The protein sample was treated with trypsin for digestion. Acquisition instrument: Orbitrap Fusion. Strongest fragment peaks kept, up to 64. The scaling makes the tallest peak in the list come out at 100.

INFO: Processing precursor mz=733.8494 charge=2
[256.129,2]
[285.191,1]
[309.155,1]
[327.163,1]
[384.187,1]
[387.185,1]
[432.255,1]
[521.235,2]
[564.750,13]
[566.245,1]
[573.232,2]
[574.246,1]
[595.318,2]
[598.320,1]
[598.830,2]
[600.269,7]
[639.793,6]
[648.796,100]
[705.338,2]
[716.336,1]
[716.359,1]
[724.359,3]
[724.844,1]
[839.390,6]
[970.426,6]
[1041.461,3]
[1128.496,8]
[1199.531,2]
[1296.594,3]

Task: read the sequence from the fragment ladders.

The neutral mass calculated from the precursor m/z 733.8494 and charge 2+ is 1465.684 Da.

We read the y series from the C-terminus, starting from water plus a proton (19.018):
y? 432.255: +413.237 = a gap that this step does not resolve
y? 595.318: +163.063 = Y
y? 724.359: +129.041 = E
y? 839.390: +115.031 = D
y? 970.426: +131.036 = M
y? 1041.461: +71.035 = A
y? 1128.496: +87.035 = S
y? 1199.531: +71.035 = A
y? 1296.594: +97.063 = P
Delta (MH+ - last y): 170.10 = a gap, perhaps A + V, or G + L/I

These steps get as far as <170.10>PASAMDEY<413.237>, leaving the gaps open.

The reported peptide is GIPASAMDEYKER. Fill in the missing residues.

GI accounts for the 170.10 gap (calc. 170.106).
KER accounts for the 413.237 gap (calc. 413.239).
Its calculated mass is 1465.687 Da, and the precursor gives 1465.684.

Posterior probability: 99%
Annotation:
432.255  y3 +KER
595.318  y4 +Y
724.359  y5 +E
839.390  y6 +D
970.426  y7 +M
1041.461  y8 +A
521.235  y8^2+
1128.496  y9 +S
564.750  y9^2+
1199.531  y10 +A
600.269  y10^2+
1296.594  y11 +P
648.796  y11^2+
705.338  y12^2+ +I
639.793  y11-H2O^2+
724.844  parent-H2O^2+
256.129  internal PAS
327.163  internal PASA
573.232  internal PASAMD